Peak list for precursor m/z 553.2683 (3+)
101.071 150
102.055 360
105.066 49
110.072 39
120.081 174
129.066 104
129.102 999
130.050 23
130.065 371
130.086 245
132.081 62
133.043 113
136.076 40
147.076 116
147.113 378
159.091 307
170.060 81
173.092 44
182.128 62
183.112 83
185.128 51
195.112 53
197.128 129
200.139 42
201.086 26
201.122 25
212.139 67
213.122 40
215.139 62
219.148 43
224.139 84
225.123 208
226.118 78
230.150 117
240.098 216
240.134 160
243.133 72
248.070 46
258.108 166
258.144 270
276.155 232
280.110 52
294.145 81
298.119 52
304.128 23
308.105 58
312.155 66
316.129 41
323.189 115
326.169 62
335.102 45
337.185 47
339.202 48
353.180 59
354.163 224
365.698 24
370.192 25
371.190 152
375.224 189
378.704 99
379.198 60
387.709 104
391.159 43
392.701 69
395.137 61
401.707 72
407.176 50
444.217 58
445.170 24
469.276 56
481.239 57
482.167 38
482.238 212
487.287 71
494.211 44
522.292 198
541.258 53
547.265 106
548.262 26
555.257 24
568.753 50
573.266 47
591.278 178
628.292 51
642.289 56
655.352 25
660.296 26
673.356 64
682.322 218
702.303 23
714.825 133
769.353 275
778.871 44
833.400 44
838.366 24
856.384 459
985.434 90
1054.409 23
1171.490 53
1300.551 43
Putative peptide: TKKEWESSC[Carbamidomethyl]FVEK (prob. 99%)
Elemental formula: C73H112N18O24S
Theoretical neutral mass: 1656.7818 Da
From protein: Proteasome activator complex subunit 4 (PSME4, Q14997)
Organism: Homo sapiens
Precursor neutral mass: 1656.783 Da
Order taken from the database: none
Marked peaks: 129.102 -> y1-H2O; 856.384 -> y7; 147.113 -> y1; 102.055 -> Imm-E; 159.091 -> Imm-W; 769.353 -> y6; 258.144 -> y2-H2O; 130.086 -> y1-NH3; 276.155 -> y2; 682.322 -> y5; 522.292 -> y4; 375.224 -> y3; 120.081 -> Imm-F; 714.825 -> y11++; 230.150 -> b2; 133.043 -> Imm-C(cam); 547.265 -> precursor-H2O+++; 985.434 -> y8; 401.707 -> b6++; 487.287 -> b4; 392.701 -> b6-H2O++; 212.139 -> b2-H2O; 395.137 -> internal-SC[Carbamidomethyl]F; 469.276 -> b4-H2O; 642.289 -> b10++; 407.176 -> internal-C[Carbamidomethyl]FV; 568.753 -> b9++; 337.185 -> b5++; 573.266 -> internal-KEWE; 335.102 -> internal-SSC[Carbamidomethyl]; 778.871 -> y12++; 1300.551 -> y10; 213.122 -> b2-NH3; 482.167 -> internal-SSC[Carbamidomethyl]F; 655.352 -> b5-H2O; 445.170 -> internal-EWE

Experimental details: Source species: Homo sapiens. Conditions of this sample: material: ejaculated spermatozoa. enzyme=trypsin. How were the ions fragmented? By HCD.